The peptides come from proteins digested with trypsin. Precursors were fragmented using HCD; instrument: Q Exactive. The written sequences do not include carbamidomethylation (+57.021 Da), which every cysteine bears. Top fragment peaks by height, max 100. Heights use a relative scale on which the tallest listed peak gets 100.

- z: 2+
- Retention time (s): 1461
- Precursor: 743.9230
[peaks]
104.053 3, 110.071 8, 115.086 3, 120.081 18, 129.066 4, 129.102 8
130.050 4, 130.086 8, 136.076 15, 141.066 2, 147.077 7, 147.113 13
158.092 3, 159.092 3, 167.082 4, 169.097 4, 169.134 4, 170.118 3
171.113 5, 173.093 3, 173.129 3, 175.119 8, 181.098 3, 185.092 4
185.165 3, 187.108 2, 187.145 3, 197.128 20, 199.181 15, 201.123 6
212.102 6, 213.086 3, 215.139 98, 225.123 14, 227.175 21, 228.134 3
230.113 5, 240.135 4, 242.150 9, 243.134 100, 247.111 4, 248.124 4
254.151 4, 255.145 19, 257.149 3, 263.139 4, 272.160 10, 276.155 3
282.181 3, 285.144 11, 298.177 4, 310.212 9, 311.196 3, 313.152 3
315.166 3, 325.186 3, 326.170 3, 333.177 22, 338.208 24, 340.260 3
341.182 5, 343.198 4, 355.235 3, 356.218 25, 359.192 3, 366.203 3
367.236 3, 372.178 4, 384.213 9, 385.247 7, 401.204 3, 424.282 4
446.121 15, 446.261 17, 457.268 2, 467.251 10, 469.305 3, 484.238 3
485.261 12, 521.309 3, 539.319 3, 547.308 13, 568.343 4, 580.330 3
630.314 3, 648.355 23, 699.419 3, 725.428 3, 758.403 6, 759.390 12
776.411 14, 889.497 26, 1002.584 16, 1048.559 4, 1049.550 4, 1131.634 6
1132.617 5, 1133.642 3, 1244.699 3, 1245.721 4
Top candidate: ELLEILQTTLGEK
Estimated probability: 99%
Other candidates: none
Modifications: none
Chemical formula: C66H115N15O23
Error: +1.6 ppm
Intensity explained: 65%
Bonds covered: 11 of 12
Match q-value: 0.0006
Observed mass: 1485.831 Da
Order not fixed by the main ion series: E1-L2
Peak identities: 243.134 -> b2+, 215.139 -> a2+, 889.497 -> y8+, 356.218 -> b3+, 338.208 -> b3-H2O+, 648.355 -> y6+, 333.177 -> y3+, 227.175 -> internal-LL, 446.261 -> y4+, 1002.584 -> y9+, 199.181 -> internal-LL-CO, 225.123 -> b2-H2O+, 776.411 -> y7+, 547.308 -> y5+, 147.113 -> y1+, 759.390 -> y7-NH3+, 485.261 -> b4+, 272.160 -> internal-TLG, 467.251 -> b4-H2O+, 242.150 -> internal-LQ, 129.102 -> y1-H2O+, 130.086 -> y1-NH3+, 1131.634 -> y10+, 758.403 -> y7-H2O+, 212.102 -> internal-QT-H2O, 230.113 -> internal-QT, 171.113 -> internal-LG, 343.198 -> internal-LQT, 254.151 -> internal-TLG-H2O, 276.155 -> y2+, 580.330 -> b5-H2O+, 355.235 -> internal-ILQ, 1244.699 -> y11+, 401.204 -> internal-TLGE, 315.166 -> y3-H2O+, 325.186 -> internal-LQT-H2O, 469.305 -> internal-LLEI, 457.268 -> a4+